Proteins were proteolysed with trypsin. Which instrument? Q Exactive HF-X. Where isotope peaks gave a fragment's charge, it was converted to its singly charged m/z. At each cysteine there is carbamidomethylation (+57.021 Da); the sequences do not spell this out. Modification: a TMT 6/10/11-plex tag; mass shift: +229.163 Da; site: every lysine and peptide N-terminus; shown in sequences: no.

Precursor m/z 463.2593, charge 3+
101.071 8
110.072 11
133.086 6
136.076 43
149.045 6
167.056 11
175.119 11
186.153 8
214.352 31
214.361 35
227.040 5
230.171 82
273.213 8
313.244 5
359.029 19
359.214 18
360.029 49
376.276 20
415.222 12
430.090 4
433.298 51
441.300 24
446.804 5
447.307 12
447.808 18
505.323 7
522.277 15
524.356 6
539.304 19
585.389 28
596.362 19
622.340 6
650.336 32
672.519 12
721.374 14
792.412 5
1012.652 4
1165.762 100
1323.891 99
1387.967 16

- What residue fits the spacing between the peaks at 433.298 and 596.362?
  The two peaks differ by 163.064; this matches tyrosine (Y), residue mass 163.063.

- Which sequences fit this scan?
  1) EYQAAYGK	very strong, 99%

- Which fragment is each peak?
  376.276 -> y1 +K, 433.298 -> y2 +G, 596.362 -> y3 +Y, 359.214 -> b1 +E, 522.277 -> b2 +Y, 650.336 -> b3 +Q, 721.374 -> b4 +A, 792.412 -> b5 +A, 622.340 -> a3, 101.071 -> imm Q, 136.076 -> imm Y, 230.171 -> cleaved tag

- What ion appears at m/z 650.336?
  The peak at m/z 650.336 is the ion b3, which here means the first 3 residues (EYQ), charge 1+.